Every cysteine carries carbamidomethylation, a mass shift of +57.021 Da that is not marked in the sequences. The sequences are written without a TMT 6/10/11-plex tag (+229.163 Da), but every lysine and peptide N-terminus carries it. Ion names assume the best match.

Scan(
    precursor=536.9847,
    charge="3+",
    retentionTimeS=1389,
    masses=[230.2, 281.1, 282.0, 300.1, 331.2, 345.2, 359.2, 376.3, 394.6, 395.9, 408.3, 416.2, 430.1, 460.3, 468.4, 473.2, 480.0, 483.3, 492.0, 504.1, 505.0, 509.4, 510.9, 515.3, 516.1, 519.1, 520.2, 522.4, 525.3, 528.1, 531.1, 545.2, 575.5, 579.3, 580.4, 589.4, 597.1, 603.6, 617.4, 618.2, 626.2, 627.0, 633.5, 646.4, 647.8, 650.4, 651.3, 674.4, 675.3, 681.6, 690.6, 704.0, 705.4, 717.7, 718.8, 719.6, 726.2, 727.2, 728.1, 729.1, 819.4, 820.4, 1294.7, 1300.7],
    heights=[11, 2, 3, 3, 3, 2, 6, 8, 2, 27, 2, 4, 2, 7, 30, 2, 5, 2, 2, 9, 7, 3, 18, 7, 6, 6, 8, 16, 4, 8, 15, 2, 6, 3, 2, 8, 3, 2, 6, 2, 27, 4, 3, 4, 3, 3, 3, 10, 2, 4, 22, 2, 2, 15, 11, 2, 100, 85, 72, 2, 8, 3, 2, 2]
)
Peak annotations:
  331.2 a1+
  359.2 b1+
  376.3 y1+
  395.9 y3++
  510.9 y5++
  531.1 precursor-H2O+++
  575.5 y6++
  589.4 b3+
  626.2 y7++
  690.6 b4+
  819.4 b5+
  820.4 b5+ M+1
Candidates:
  ETETEGKK	99%
Precursor error: -1.0 ppm | Share of listed intensity explained: 23% | Backbone bonds with an ion: 6 of 7 | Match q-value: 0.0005 | Source protein: Sodium/potassium/calcium exchanger 1 (Slc24a1, Q91WD8) | Protein positions: 730-737 | Organism: Mus musculus | Neutral mass: 1607.932 Da

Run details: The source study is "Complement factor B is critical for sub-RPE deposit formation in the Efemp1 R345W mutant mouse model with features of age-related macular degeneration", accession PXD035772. The sample was obtained from Mus musculus. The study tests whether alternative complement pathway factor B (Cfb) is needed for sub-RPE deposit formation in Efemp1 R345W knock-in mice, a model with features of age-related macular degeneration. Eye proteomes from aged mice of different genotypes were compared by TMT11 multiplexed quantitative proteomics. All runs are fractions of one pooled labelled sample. Enzyme: trypsin. Precursors were fragmented using CID; instrument: Orbitrap Fusion Lumos. Expect fragment mass errors of up to 0.5 m/z.